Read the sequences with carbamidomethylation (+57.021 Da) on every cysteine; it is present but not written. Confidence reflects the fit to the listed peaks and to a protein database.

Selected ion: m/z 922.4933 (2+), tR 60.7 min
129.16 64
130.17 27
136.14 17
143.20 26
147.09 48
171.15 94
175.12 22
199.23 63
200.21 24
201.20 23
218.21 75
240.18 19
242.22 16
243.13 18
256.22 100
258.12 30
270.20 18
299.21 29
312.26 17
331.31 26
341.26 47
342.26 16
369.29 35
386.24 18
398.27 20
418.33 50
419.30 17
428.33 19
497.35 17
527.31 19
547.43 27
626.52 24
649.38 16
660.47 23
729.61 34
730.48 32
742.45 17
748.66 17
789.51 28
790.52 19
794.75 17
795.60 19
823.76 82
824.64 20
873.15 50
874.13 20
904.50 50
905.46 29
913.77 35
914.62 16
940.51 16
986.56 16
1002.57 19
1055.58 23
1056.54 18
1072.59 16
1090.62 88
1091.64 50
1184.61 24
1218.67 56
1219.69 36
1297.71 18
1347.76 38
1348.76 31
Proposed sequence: VVGLQEKWDELESLAK [high]
Modifications: none
Chemical formula: C83H134N20O27
Monoisotopic mass: 1842.9727 Da
Intensity explained: 69%
Bond coverage: 15 of 15
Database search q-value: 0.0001
Protein match: Spectrin alpha chain (A0A913XIN2)
Protein positions: 1791-1806
Taxon: Exaiptasia diaphana
Precursor neutral mass: 1842.972 Da
Stretches of unproven order: none
Peak annotations:
m/z 129.16: y1-H2O
m/z 147.09: y1
m/z 171.15: a2
m/z 199.23: b2
m/z 218.21: y2
m/z 256.22: b3
m/z 331.31: y3
m/z 341.26: a4
m/z 369.29: b4
m/z 418.33: y4
m/z 419.30: y4 isotope
m/z 497.35: b5
m/z 547.43: y5
m/z 626.52: b6
m/z 649.38: b11++
m/z 660.47: y6
m/z 789.51: y7
m/z 823.76: y14++
m/z 873.15: y15++
m/z 904.50: y8
m/z 905.46: y8 isotope
m/z 913.77: parent-H2O++
m/z 940.51: b8
m/z 1055.58: b9
m/z 1056.54: b9 isotope
m/z 1072.59: y9-H2O
m/z 1090.62: y9
m/z 1091.64: y9 isotope
m/z 1184.61: b10
m/z 1218.67: y10
m/z 1219.69: y10 isotope
m/z 1297.71: b11
m/z 1347.76: y11
m/z 1348.76: y11 isotope

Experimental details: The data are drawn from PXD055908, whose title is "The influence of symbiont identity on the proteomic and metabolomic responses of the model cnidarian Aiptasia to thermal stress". The sample derives from Exaiptasia diaphana. Conditions of this sample: material: host tissue fraction (symbionts removed). Enzyme used for proteolysis: trypsin. Instrument: Orbitrap Fusion Lumos; fragmentation: HCD. The fragment scans are low resolution (about ±0.5 m/z).